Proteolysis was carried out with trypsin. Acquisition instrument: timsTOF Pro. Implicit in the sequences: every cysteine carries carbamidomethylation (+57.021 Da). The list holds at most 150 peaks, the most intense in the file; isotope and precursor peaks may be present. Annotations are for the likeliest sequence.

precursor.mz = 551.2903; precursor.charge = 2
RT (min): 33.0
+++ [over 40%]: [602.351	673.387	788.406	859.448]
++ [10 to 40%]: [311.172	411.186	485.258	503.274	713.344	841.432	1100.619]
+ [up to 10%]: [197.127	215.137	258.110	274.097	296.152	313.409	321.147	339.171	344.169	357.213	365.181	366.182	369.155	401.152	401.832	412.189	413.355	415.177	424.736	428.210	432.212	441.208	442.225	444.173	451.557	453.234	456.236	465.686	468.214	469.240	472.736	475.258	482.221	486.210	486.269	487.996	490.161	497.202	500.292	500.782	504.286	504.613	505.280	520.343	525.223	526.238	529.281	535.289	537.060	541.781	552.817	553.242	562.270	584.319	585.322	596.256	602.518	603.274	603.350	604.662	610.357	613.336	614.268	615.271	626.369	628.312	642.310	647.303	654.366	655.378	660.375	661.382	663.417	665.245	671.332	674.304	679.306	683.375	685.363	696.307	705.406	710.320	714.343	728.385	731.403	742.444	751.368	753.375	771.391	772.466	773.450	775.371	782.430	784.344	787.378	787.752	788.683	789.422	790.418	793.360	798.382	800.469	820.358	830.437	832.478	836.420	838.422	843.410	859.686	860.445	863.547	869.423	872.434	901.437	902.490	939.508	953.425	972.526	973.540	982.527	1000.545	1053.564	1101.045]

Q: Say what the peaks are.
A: 503.274 [y4]; 602.351 [y5 +V]; 673.387 [y6 +A]; 788.406 [y7 +D]; 859.448 [y8 +A]; 972.526 [y9 +I]; 357.213 [y3-NH3]; 655.378 [y6-H2O]; 771.391 [y7-NH3]; 841.432 [y8-H2O]; 411.186 [b4-H2O]; 482.221 [b5-H2O]; 710.320 [b7-H2O]; 215.137 [a2]; 415.177 [internal DAVE]; 428.210 [internal AVEQ]; 412.189 [b4-H2O isotope]; 603.350 [y5 isotope]; 860.445 [y8 isotope]

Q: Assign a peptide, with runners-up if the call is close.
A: EIADAVEQVK
Certainty: firm

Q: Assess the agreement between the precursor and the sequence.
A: By calculation the m/z is 551.2930, which means an error of -4.8 ppm.